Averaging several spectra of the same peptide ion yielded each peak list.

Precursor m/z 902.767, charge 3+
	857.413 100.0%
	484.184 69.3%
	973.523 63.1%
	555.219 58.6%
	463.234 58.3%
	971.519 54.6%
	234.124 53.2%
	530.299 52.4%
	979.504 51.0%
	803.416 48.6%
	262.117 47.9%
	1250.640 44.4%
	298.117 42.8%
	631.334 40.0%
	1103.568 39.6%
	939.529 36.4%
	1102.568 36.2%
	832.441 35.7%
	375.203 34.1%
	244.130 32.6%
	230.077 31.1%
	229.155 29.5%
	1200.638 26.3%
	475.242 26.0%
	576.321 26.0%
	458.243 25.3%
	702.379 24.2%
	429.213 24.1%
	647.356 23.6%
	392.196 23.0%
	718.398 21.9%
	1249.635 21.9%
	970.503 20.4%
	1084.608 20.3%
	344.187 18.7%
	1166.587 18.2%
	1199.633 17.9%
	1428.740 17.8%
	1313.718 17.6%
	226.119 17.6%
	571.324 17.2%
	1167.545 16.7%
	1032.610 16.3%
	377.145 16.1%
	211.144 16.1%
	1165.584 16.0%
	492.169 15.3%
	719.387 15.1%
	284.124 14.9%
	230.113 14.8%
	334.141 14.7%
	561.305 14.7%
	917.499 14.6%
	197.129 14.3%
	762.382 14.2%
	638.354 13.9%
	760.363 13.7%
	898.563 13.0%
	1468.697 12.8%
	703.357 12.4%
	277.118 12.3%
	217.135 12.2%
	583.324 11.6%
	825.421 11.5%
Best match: NFITLFTGNETSDTWFNAAIAMNK
Estimated probability: 0.90
PTMs: none
Chemical formula: C122H180N30O38S
Theoretical neutral mass: 2705.2796 Da
Matched intensity: 29%
Bonds covered: 11 of 23
Protein match: RNA polymerase sigma factor RpoD (rpoD, P00579)
Order taken from the database: N1-F2, T4-T11, S12-T14, M22-K24
Peak labels: 234.124 is a2 | 244.130 is y2-NH3 | 262.117 is b2 | 375.203 is b3 | 392.196 is y3 | 458.243 is b4-H2O | 463.234 is y4 | 571.324 is b5-H2O | 576.321 is y5 | 647.356 is y6 | 718.398 is y7 | 719.387 is b6-NH3 | 832.441 is y8 | 979.504 is y9 | 1165.584 is y10 | 1166.587 is y10 13C | 1468.697 is y13

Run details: The sample is from Escherichia coli. Method used for fragmentation: HCD.